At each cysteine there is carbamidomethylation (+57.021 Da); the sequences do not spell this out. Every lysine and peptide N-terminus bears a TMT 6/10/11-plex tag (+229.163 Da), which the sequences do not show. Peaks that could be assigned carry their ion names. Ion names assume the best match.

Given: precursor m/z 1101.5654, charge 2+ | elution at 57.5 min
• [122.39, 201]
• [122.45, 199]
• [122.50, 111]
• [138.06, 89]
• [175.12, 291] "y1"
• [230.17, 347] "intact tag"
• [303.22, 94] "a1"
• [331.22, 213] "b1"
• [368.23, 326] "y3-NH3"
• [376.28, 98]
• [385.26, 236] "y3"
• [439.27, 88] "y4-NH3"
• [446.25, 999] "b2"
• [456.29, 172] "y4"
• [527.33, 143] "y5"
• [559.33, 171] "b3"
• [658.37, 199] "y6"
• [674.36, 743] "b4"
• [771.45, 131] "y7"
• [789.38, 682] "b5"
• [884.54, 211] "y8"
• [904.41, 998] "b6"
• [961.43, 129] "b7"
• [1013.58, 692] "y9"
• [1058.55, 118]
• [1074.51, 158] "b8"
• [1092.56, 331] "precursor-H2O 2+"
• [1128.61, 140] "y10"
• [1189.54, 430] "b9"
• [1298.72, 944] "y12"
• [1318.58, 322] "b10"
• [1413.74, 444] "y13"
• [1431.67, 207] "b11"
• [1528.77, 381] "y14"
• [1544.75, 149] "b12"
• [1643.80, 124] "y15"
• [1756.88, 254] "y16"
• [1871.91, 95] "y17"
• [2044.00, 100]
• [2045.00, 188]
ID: TDLDDDGLDEIIMAAPLR
Confidence: 99%
Monoisotopic mass: 2201.1089 Da; Precursor error: +3.4 ppm; Species: Mus musculus; Observed mass: 2201.116 Da; Peptide ends: one end was not made by the enzyme; Order not fixed by the main ion series: P16-L17

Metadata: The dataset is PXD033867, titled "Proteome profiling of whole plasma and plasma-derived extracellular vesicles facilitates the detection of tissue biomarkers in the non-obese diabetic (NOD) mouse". Taxonomy: Mus musculus. Recorded for this sample: strain: NOD; fraction: HiRIEF fraction 01. Enzyme used for proteolysis: trypsin. Measured on Q Exactive HF (HCD).